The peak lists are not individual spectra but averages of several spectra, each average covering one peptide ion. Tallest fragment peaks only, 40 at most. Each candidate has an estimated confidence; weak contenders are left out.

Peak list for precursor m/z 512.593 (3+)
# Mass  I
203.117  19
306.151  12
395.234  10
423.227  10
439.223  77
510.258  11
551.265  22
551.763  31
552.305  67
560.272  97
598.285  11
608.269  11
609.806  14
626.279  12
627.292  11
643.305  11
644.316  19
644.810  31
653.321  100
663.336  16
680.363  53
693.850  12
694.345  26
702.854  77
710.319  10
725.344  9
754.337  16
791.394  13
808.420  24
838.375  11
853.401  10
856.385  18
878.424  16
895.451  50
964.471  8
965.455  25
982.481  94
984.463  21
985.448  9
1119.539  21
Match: MVSVHSSQQIYTR (high)
Modified residues: none | Explained intensity: 86% | Backbone bonds with an ion: 10 of 12
Fragment matches: 203.117 a2; 423.227 VSVH internal; 439.223 y3; 551.265 y9-H2O²⁺; 551.763 y9-NH3²⁺; 552.305 y4; 560.272 y9²⁺; 609.806 y10²⁺; 644.316 y11-H2O²⁺; 644.810 y11-NH3²⁺; 653.321 y11²⁺; 663.336 y5-NH3; 680.363 y5; 693.850 y12-H2O²⁺; 694.345 y12-NH3²⁺; 702.854 y12²⁺; 710.319 b7-H2O; 791.394 y6-NH3; 808.420 y6; 838.375 b8-H2O; 856.385 b8; 878.424 y7-NH3; 895.451 y7; 964.471 y8-H2O; 965.455 y8-NH3; 982.481 y8; 1119.539 y9

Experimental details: Taxon: Zea mays. The fragmentation method was CID.